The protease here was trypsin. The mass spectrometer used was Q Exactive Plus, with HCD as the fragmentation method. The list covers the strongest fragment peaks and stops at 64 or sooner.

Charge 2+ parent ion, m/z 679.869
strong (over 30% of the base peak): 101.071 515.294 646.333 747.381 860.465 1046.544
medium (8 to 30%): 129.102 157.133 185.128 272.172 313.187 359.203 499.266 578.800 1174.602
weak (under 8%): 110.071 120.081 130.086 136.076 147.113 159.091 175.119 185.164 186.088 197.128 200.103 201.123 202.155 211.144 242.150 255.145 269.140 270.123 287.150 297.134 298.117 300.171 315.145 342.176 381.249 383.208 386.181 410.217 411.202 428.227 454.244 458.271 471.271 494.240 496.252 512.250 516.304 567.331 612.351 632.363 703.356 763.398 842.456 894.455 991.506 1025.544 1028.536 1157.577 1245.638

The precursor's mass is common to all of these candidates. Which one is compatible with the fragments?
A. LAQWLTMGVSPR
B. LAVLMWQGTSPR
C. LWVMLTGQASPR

A, that is, LAQWLTMGVSPR. Count of matched b and y ions: 15 for A, 7 for B and 5 for C.

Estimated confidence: very strong, 99%
Peak assignments: 101.07 (imm(Q)), 157.13 (a2), 159.09 (imm(W)), 175.12 (y1), 185.13 (b2), 200.10 (internal AQ), 255.15 (y2-NH3), 272.17 (y2), 287.15 (internal QW-CO), 300.17 (internal WL), 313.19 (b3), 315.15 (internal QW), 342.18 (y3-NH3), 359.20 (y3), 386.18 (internal AQW), 428.23 (internal QWL), 458.27 (y4), 471.27 (a4), 499.27 (b4), 515.29 (y5), 578.80 (y10-H2O^2+), 612.35 (b5), 646.33 (y6), 747.38 (y7), 842.46 (y8-H2O), 860.47 (y8), 1028.54 (y9-H2O), 1046.54 (y9), 1157.58 (y10-NH3), 1174.60 (y10), 1245.64 (y11)